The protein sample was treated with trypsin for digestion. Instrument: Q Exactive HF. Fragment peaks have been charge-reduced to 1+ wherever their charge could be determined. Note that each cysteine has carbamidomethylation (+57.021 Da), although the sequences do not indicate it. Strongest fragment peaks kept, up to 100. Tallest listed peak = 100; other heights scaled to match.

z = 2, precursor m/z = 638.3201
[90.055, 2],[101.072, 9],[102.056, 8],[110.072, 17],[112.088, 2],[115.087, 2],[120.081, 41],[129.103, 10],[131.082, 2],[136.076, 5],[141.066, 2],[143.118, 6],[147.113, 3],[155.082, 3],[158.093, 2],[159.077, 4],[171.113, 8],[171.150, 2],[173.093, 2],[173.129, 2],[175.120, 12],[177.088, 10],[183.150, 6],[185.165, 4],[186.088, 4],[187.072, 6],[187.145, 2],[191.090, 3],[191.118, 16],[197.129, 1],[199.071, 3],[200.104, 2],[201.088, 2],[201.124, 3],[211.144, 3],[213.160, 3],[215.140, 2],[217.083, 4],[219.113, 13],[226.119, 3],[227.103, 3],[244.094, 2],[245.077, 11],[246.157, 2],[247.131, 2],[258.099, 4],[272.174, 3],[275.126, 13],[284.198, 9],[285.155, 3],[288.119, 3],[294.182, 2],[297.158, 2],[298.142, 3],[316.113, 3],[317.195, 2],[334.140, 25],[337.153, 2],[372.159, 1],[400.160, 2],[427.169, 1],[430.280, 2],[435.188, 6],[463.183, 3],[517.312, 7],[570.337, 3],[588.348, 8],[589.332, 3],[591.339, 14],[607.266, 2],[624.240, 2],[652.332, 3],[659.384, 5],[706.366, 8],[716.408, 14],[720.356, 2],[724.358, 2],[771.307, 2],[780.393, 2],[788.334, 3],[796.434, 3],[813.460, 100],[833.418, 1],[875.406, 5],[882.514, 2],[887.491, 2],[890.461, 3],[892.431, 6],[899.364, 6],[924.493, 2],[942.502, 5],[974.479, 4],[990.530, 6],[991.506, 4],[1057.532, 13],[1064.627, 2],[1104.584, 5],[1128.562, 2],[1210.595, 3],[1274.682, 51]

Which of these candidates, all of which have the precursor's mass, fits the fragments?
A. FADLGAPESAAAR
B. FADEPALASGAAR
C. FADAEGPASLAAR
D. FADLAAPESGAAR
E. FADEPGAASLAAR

The peptide is FADEPGAASLAAR (E).

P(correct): 99%
Annotated peaks: {"y9": 813.460, "Imm-F": 120.081, "b3": 334.140, "a2": 191.118, "y8": 716.408, "b2": 219.113, "y11": 1057.532, "y1": 175.120, "DE internal": 245.077, "y6": 588.348, "Imm-E": 102.056, "y5": 517.312, "a4": 435.188, "AD internal": 187.072, "y7": 659.384, "y10": 942.502, "AS internal": 159.077, "DE-CO internal": 217.083, "PG internal": 155.082, "ADE internal": 316.113, "y6-H2O": 570.337, "y9-NH3": 796.434, "PGA internal": 226.119, "EP internal": 227.103, "SL internal": 201.124, "b4": 463.183, "y4": 430.280, "Imm-R-NH3": 112.088, "GAA internal": 200.104, "SL-CO internal": 173.129, "y10-H2O": 924.493, "PGAA internal": 297.158, "y1-NH3": 158.093, "y2": 246.157, "AS-H2O internal": 141.066, "y12": 1128.562, "y3": 317.195, "AS-CO internal": 131.082}